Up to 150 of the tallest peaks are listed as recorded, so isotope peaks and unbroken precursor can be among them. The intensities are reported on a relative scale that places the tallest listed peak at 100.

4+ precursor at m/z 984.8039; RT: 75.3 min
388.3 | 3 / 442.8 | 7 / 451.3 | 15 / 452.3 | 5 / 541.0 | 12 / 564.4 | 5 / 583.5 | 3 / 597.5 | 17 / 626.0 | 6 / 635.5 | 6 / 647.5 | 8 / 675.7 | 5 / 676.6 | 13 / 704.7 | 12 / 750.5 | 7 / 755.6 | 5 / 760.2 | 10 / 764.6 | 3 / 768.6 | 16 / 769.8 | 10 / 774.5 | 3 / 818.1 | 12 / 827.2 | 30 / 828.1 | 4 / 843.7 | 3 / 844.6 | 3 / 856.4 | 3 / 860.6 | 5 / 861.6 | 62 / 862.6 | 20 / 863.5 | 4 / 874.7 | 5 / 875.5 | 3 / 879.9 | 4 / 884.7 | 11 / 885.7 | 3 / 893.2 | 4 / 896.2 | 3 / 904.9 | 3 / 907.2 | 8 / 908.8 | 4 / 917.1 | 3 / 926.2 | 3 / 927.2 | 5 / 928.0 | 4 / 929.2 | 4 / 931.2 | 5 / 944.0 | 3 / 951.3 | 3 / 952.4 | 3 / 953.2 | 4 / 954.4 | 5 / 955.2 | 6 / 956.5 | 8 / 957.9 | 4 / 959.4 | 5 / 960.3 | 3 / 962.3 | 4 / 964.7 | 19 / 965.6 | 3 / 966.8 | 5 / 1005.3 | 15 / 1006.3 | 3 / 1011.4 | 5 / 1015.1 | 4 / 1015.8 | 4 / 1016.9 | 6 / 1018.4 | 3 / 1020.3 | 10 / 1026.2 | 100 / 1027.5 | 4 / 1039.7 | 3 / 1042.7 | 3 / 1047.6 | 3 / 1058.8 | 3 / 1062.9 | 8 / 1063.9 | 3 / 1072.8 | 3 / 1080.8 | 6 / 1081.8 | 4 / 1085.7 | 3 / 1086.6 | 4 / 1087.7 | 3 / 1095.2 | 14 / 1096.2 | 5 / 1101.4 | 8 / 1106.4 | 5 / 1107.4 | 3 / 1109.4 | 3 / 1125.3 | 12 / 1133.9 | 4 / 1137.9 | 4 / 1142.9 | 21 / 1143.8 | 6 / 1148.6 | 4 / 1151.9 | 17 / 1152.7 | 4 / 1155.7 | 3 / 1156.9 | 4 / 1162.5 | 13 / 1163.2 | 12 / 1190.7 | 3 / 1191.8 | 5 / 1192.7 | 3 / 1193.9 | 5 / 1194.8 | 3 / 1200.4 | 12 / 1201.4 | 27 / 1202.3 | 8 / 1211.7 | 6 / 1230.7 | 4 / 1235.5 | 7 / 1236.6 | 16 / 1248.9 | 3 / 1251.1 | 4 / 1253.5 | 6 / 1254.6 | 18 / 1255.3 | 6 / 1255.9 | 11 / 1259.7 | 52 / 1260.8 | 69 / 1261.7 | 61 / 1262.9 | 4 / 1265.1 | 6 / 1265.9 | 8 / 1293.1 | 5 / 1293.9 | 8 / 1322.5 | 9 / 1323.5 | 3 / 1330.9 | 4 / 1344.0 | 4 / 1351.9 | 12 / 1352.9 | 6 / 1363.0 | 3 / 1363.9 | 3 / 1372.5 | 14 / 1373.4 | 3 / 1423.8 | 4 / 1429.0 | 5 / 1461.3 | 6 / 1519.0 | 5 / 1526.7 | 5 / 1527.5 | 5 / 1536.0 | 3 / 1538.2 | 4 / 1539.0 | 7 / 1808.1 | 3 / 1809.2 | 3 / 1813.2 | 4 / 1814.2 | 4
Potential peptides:
1. [TMTpro]-FK[TMTpro]PVIGTWDC[Carbamidomethyl]DTC[Carbamidomethyl]LVQNK[TMTpro]PEAIK[TMTpro], 0.99
PTMs: a TMTpro tag on the N-terminus, a TMTpro tag on K2, carbamidomethylation on C10, carbamidomethylation on C13, a TMTpro tag on K18 and a TMTpro tag on K23
Calculated mass: 3935.1795 Da
Error: +1.8 ppm
Protein: Nuclear pore complex protein Nup153 (NUP153, P49790)
Taxon: Homo sapiens
Peak identities: 451.3 y1, 541.0 b4²⁺, 564.4 y2, 597.5 b5²⁺, 635.5 y3, 647.5 y6²⁺, 676.6 b7²⁺, 704.7 y7²⁺, 764.6 y4, 768.6 y8²⁺, 818.1 y9²⁺ or b9-H2O²⁺, 827.2 b9²⁺, 861.6 y5, 862.6 y5 iso1, 884.7 b2, 885.7 b2 iso1, 964.7 b11²⁺ or b3-NH3, 1005.3 y12²⁺, 1026.2 b18³⁺, 1062.9 y13²⁺, 1080.8 b4, 1081.8 b4 iso1, 1095.2 b13²⁺, 1101.4 b20³⁺, 1125.3 b21³⁺, 1142.9 y14²⁺ or b14-H2O²⁺, 1151.9 b14²⁺, 1162.5 y22³⁺, 1193.9 b5, 1194.8 b5 iso1, 1200.4 y15²⁺, 1201.4 b15²⁺, 1293.9 y6, 1322.5 b17²⁺, 1351.9 b7, 1352.9 b7 iso1, 1372.5 y18²⁺, 1536.0 y8

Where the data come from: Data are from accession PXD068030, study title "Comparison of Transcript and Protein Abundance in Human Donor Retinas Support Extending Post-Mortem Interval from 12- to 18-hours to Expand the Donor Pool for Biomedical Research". Sample species: Homo sapiens. Conditions of this sample: material: retina (macular punch inferior to fovea); mixed in multiplex: post-mortem interval 12 h and 18 h, 7 donors; fraction: high pH fraction 40% acetonitrile. Proteolysis: trypsin. Instrument and fragmentation method: Orbitrap Eclipse, CID. Fragments were measured at unit resolution, so match them within 0.5 m/z.